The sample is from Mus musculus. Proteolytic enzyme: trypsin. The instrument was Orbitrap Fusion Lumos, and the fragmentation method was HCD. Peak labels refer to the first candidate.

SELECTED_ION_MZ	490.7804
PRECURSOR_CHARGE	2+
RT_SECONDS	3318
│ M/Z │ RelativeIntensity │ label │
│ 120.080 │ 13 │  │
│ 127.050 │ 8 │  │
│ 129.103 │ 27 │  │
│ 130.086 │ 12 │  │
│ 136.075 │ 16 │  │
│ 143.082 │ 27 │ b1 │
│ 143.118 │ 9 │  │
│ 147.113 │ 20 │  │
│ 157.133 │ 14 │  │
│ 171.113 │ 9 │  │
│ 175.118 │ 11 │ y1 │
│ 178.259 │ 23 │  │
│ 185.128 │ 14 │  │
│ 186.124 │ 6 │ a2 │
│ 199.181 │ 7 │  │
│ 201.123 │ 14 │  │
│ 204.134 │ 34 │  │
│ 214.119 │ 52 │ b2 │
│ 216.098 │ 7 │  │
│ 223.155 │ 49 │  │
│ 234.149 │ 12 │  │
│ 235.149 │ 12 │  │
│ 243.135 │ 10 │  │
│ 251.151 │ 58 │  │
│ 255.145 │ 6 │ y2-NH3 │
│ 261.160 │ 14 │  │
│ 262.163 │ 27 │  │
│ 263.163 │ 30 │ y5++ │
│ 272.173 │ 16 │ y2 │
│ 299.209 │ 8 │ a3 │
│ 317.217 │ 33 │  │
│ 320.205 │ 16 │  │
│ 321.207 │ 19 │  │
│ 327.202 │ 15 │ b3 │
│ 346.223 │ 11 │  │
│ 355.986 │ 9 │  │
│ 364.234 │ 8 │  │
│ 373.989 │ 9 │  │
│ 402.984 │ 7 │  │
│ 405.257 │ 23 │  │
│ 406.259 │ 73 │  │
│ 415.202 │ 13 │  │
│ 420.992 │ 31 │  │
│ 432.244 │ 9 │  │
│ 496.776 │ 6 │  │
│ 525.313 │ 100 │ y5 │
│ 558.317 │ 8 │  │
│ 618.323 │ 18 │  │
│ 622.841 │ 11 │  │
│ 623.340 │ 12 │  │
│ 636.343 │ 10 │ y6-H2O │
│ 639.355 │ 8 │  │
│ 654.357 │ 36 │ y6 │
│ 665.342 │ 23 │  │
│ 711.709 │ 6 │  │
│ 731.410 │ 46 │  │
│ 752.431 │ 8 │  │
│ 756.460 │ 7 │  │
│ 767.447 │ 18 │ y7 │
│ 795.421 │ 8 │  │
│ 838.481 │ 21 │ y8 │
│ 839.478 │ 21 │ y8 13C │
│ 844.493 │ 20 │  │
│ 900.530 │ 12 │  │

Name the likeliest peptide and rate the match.
1. [Carbamyl]-VAIEPGVPR - 85%
2. anything else - 15%

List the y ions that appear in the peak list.
y1, y2, y5, y6, y7 and y8.

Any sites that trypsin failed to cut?
No site was missed.

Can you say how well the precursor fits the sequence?
Error in ppm: +1.2 (calculated m/z 490.7798).